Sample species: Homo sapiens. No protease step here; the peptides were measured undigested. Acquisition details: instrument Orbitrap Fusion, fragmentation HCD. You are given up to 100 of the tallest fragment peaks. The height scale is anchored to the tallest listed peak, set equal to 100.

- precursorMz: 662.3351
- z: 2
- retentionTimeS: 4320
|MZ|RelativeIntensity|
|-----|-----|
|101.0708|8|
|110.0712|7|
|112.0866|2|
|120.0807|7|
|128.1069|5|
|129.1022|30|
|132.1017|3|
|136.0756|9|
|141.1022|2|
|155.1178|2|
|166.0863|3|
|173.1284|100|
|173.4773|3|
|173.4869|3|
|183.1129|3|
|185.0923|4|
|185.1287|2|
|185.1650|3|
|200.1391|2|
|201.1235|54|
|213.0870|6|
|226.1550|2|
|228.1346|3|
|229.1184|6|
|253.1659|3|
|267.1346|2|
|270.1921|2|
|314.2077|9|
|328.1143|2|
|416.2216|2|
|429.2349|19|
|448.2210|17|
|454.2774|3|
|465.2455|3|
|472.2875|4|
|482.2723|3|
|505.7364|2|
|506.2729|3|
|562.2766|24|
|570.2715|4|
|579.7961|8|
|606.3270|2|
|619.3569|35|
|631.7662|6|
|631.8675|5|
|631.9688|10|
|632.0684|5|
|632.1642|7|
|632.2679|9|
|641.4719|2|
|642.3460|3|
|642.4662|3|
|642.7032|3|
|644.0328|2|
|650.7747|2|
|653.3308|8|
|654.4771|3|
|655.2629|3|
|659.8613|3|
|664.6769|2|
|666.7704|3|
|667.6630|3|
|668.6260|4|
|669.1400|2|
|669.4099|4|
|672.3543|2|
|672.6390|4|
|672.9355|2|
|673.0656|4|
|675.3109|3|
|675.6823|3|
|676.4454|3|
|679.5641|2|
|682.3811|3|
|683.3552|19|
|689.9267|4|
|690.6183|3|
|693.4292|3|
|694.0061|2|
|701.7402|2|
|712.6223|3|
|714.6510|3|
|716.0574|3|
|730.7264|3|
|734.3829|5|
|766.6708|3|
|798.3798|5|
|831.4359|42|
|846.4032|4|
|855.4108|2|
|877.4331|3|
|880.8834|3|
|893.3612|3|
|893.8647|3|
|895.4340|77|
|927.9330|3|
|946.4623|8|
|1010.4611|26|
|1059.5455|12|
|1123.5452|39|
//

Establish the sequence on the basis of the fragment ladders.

The 2+ precursor ion, m/z 662.3351, has neutral mass 1322.656 Da.

Series: y; read from: C-terminus; start: water plus a proton (19.018):
y1 166.0863: +147.0685 = F
y2 267.1346: +101.0483 = T
y4 570.2715: +303.1369 = possibly M(+15.99) + R
y5 683.3552: +113.0837 = L/I
y6 798.3798: +115.0246 = D
y7 895.4340: +97.0542 = P
y8 1010.4611: +115.0271 = D
y9 1123.5452: +113.0841 = L/I
From: last y ion; to: whole peptide (MH+); difference: 200.12 = possibly L/I + S, or T + V

b ladder, read from the N-terminal end, beginning with a proton (1.007):
b2 201.1235: +200.1162 = possibly L/I + S, or T + V
b3 314.2077: +113.0842 = L/I
b4 429.2349: +115.0272 = D

What the steps support is <200.1162>LDPDL<303.1369>TF; they leave the rest open. Each L may be isoleucine.

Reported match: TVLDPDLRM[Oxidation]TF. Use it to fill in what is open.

- TV: calculated 200.116, observed 200.1162
- RM[Oxidation]: calculated 303.137, observed 303.1369
Whole peptide: calculated 1322.654 Da, measured 1322.656.

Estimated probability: 0.99
Fragment assignments: 173.1284 -> a2+, 895.4340 -> y7+, 201.1235 -> b2+, 831.4359 -> y7-CH4SO+, 1123.5452 -> y9+, 619.3569 -> y5-CH4SO+, 1010.4611 -> y8+, 562.2766 -> y9++, 683.3552 -> y5+, 429.2349 -> b4+, 448.2210 -> y7++, 1059.5455 -> y9-CH4SO+, 314.2077 -> b3+, 653.3308 -> precursor-H2O++, 946.4623 -> y8-CH4SO+, 579.7961 -> b10++, 120.0807 -> Imm-F, 229.1184 -> int. LD, 213.0870 -> int. DP, 798.3798 -> y6+, 734.3829 -> y6-CH4SO+, 185.0923 -> int. DP-CO, 570.2715 -> y4+, 506.2729 -> y4-CH4SO+, 183.1129 -> b2-H2O+, 482.2723 -> int. PDLR, 166.0863 -> y1+, 505.7364 -> y8++, 267.1346 -> y2+, 270.1921 -> int. LR, 328.1143 -> int. DPD, 112.0866 -> Imm-R-NH3, 416.2216 -> y7-CH4SO++